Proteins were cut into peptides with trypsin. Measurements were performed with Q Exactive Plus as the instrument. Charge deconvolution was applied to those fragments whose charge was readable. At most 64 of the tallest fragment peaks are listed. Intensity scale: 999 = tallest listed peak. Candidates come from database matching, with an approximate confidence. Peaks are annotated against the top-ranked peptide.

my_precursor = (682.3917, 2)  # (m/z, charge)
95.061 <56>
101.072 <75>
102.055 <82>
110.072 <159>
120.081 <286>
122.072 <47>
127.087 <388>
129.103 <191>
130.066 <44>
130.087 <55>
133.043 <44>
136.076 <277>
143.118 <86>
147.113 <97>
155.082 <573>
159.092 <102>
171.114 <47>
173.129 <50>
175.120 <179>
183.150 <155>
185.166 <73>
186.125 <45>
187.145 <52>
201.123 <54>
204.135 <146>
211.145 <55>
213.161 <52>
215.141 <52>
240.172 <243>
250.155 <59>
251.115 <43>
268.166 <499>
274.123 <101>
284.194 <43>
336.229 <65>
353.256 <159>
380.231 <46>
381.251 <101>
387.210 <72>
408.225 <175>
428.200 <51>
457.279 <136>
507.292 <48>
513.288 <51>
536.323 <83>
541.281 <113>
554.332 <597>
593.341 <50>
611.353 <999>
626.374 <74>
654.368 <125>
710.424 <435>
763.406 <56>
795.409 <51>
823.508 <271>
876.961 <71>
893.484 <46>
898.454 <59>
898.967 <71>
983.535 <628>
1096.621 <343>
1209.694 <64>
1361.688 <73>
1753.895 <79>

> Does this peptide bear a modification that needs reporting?
The answer is yes: carbamidomethylation on C5.

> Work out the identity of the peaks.
147.113 -> y1+ +K, 204.135 -> y2+ +G, 457.279 -> y5+ +PGV, 554.332 -> y6+ +P, 611.353 -> y7+ +G, 710.424 -> y8+ +V, 823.508 -> y9+ +L, 983.535 -> y10+ +C(cam), 1096.621 -> y11+ +L, 155.082 -> b2+ +GP, 268.166 -> b3+ +I, 381.251 -> b4+ +L, 541.281 -> b5+ +C(cam), 654.368 -> b6+ +L, 129.103 -> y1-H2O+, 130.087 -> y1-NH3+, 186.125 -> y2-H2O+, 250.155 -> b3-H2O+, 127.087 -> a2+, 240.172 -> a3+, 353.256 -> a4+, 513.288 -> a5+, 626.374 -> a6+, 183.150 -> int(PI-CO), 185.166 -> int(LV-CO), 211.145 -> int(PI), 213.161 -> int(LV), 274.123 -> int(LC(cam)), 387.210 -> int(ILC(cam)), 408.225 -> int(PPGVG), 133.043 -> C(cam) immonium

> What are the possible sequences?
GPILC(cam)LVGPPGVGK
Confidence: 99%